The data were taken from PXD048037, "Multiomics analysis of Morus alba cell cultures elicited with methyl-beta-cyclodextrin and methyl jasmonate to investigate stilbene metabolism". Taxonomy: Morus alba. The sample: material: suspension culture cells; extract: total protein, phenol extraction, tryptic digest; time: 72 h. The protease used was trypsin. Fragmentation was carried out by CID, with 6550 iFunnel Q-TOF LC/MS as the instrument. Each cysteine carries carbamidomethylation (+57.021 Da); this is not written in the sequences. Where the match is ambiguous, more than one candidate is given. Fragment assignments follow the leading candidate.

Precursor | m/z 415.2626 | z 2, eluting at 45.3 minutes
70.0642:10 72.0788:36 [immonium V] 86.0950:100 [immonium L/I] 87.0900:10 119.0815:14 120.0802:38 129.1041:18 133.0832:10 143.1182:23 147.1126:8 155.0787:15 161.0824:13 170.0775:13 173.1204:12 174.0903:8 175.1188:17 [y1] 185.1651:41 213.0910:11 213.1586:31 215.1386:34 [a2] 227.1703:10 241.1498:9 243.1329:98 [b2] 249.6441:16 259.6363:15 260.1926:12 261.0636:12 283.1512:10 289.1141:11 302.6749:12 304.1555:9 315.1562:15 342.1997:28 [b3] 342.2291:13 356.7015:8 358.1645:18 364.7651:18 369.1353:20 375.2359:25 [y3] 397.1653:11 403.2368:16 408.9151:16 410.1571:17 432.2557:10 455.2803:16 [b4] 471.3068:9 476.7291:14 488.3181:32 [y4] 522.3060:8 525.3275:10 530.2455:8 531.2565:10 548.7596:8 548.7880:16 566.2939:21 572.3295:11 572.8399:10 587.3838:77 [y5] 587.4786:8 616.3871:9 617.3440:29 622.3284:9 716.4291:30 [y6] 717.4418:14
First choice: LEVLLSR (probable)
Chemical formula: C37H68N10O11; Explained intensity: 40%; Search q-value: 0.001; Observed mass: 828.511 Da